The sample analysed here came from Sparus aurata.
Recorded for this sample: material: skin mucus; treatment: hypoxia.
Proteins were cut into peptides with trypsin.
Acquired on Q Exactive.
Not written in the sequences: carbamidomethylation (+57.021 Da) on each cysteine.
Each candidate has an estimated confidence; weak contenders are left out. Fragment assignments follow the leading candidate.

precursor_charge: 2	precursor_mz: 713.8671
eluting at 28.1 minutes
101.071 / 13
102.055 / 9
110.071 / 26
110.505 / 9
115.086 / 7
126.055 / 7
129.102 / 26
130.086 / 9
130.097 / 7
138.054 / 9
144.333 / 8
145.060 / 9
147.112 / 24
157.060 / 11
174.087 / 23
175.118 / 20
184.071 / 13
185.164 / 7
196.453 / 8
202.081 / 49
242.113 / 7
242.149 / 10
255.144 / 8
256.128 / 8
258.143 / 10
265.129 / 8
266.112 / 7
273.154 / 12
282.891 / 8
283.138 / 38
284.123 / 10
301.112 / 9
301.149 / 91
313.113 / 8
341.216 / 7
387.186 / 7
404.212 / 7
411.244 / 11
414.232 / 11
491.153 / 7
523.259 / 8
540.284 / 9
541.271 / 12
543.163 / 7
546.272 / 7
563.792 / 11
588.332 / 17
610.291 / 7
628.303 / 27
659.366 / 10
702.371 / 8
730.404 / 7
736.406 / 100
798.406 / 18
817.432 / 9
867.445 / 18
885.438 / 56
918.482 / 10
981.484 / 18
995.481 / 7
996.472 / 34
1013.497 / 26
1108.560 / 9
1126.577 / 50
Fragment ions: 147.11 = y1+ | 404.21 = y3+ | 541.27 = y4+ | 628.30 = y5+ | 798.41 = y7+ | 885.44 = y8+ | 1013.50 = y9+ | 1126.58 = y10+ | 563.79 = y10++ | 202.08 = b2+ | 301.15 = b3+ | 414.23 = b4+ | 129.10 = y1-H2O+ | 130.09 = y1-NH3+ | 258.14 = y2-H2O+ | 387.19 = y3-NH3+ | 523.26 = y4-H2O+ | 610.29 = y5-H2O+ | 995.48 = y9-H2O+ | 996.47 = y9-NH3+ | 1108.56 = y10-H2O+ | 184.07 = b2-H2O+ | 283.14 = b3-H2O+ | 284.12 = b3-NH3+ | 174.09 = a2+ | 273.15 = a3+ | 242.15 = int(LQ) | 341.22 = int(VLQ) | 101.07 = immonium Q | 102.06 = immonium E | 110.07 = immonium H
Peptide matches: {"NSVLQSGLSHQEK": 0.99}
Mods: none
Explained intensity: 62%
Bond coverage: 9 of 12
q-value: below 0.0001
From protein: AMP deaminase (AMPD3, A0A671TUS2)
Species: Sparus aurata
Neutral mass: 1425.720 Da
Apparently also in the isolation window: SGDGENMPVEHVR (2+, m/z 713.82): 145.06 = b2+ | 175.12 = y1+ | 411.24 = y3+ | 540.28 = y4+ | 736.41 = y6+ | 867.45 = y7+ | 981.48 = y8+